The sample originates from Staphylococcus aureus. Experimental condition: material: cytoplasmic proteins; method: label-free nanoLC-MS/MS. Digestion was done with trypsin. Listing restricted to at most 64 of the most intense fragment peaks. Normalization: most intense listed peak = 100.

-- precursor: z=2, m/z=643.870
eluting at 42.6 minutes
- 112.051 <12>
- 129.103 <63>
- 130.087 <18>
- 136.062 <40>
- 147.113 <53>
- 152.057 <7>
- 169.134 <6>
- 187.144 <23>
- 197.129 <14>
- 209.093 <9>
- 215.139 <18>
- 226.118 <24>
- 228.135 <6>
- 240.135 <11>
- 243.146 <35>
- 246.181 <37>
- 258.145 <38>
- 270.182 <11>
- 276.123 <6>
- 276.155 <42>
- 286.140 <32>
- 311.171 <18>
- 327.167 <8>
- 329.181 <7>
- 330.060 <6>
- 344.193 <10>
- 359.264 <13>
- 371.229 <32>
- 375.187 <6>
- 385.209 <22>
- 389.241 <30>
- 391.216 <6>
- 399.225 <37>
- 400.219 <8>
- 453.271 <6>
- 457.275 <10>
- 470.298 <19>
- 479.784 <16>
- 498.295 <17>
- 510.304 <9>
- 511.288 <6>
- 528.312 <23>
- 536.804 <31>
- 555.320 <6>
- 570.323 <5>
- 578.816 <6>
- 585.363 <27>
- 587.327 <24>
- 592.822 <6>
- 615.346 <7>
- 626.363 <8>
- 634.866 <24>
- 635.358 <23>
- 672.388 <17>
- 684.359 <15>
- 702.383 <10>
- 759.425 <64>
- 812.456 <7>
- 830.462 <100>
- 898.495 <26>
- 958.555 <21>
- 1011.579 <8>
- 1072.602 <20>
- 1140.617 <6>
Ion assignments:
830.462 y8
759.425 y7
129.103 y1-H2O
147.113 y1
276.155 y2
258.145 y2-H2O
243.146 internal-NK
371.229 y3-H2O
536.804 y10 2+
389.241 y3
585.363 y5
898.495 b9
634.866 prec-H2O 2+
587.327 y11 2+
635.358 prec-NH3 2+
187.144 a2
528.312 b5
958.555 y9
1072.602 y10
470.298 y4-H2O
311.171 b3-H2O
130.087 y1-NH3
215.139 b2
672.388 y6
479.784 y9 2+
684.359 b7-H2O
197.129 b2-H2O
457.275 b4
702.383 b7
344.193 internal-TNK
510.304 b5-H2O
400.219 b8 2+
1011.579 b10
812.456 y8-H2O
329.181 b3
615.346 b6
391.216 b8-H2O 2+
511.288 b5-NH3
578.816 y11-NH3 2+
1140.617 b11
Call: LTNKASSPVIEK
Confidence: 99%
Runners-up: none in contention
Modified residues: none; Elemental formula: C56H99N15O19; Calculated monoisotopic mass: 1285.7242 Da; Bonds covered: 11 of 11; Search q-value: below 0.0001; Organism: Staphylococcus aureus; Neutral mass: 1285.725 Da; Order not fixed by the main ion series: none